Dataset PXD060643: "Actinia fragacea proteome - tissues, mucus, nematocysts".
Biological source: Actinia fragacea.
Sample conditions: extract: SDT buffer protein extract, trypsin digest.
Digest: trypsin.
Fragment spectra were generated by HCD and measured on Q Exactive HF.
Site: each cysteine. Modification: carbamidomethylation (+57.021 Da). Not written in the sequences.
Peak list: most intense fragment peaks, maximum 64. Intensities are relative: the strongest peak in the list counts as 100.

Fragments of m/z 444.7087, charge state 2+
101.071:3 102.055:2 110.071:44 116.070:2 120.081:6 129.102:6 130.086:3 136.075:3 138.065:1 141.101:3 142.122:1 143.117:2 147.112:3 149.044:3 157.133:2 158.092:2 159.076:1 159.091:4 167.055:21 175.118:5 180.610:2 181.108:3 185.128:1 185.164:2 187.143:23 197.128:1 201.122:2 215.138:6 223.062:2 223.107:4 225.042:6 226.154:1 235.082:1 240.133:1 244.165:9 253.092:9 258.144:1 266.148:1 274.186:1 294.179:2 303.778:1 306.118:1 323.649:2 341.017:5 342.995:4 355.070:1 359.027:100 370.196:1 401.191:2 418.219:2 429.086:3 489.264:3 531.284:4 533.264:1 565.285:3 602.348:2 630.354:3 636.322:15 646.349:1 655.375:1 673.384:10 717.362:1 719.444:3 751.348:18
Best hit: HDAFWGR
Confidence: 0.99
Precursor error: -1.1 ppm; Matched intensity: 29%; Bonds covered: 5 of 6; From protein: Collagen alpha-1(XV) chain-like (LOC116299675, A0A6P8IAL6); Location: 145-151; Measured neutral mass: 887.403 Da; Peptide ends: one end was not made by the enzyme; Order not shown by the fragments: W5-G6
Fragment annotation: 110.071 (imm. H) | 120.081 (imm. F) | 158.092 (y1-17) | 159.091 (imm. W) | 175.118 (y1) | 235.082 (b2-18) | 253.092 (b2) | 306.118 (b3-18) | 401.191 (y3-17) | 418.219 (y3) | 565.285 (y4) | 636.322 (y5) | 751.348 (y6)